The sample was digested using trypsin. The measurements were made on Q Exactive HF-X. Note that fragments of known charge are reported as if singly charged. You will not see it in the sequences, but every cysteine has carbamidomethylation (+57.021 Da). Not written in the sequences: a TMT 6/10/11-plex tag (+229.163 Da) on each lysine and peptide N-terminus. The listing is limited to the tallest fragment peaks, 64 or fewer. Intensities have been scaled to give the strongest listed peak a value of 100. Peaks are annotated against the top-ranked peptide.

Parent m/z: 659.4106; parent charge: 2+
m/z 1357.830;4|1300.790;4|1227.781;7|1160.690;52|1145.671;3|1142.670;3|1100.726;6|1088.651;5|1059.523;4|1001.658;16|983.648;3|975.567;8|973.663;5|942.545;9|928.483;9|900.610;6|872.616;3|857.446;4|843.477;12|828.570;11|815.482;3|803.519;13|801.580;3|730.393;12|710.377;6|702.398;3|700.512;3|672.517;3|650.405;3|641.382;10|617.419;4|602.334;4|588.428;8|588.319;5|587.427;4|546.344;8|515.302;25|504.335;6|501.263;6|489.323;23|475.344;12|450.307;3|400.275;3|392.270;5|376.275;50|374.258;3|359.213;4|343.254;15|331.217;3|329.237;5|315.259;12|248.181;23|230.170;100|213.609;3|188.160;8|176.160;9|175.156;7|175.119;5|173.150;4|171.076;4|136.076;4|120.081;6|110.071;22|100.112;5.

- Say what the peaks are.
  376.28 y1
475.34 y2
588.43 y3
803.52 y5
975.57 y7
343.25 b1
400.28 b2
515.30 b3
602.33 b4
730.39 b5
843.48 b6
942.55 b7
315.26 a1
702.40 a5
815.48 a6
650.41 parent-H2O++
230.17 tag ion

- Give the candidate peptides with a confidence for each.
  LGDSQLVK - high

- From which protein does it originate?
  DNA damage-binding protein 1 (DDB1, Q16531), residues 328 to 335.